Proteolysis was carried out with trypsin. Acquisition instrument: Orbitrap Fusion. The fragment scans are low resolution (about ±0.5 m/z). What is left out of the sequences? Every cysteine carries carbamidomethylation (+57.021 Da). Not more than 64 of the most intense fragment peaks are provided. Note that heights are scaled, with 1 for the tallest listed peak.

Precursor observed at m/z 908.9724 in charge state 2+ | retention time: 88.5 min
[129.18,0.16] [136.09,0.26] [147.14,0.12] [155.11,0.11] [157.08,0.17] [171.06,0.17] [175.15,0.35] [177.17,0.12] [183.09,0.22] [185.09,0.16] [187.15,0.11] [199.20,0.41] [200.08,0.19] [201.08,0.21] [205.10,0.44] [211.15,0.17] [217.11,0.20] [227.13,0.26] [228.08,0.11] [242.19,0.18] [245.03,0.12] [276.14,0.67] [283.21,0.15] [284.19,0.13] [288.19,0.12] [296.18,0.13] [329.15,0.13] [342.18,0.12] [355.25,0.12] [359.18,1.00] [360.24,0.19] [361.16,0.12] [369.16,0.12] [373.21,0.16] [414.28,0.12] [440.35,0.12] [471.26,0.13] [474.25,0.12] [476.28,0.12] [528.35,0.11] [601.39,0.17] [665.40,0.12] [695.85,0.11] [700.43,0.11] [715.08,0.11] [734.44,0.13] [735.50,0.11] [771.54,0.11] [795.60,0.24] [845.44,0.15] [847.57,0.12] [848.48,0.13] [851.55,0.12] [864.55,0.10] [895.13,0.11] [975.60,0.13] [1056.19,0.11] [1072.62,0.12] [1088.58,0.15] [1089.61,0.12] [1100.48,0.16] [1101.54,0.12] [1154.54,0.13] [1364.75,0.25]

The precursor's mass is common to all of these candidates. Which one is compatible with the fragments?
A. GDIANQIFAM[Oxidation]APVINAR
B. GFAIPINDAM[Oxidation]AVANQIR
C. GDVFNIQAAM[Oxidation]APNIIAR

B. Matching b and y ions: 3 for A, 8 for B and 3 for C.

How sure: near certain, 99%
Ions assigned: y1 at 175.15, y2 at 288.19, y5 at 601.39, y6 at 700.43, y7 at 771.54, y13(2+) at 715.08, b2 at 205.10, b3 at 276.14, y1-H2O at 157.08, b2-H2O at 187.15, b11-NH3 at 1100.48, a2 at 177.17, b11-NH3 13C at 1101.54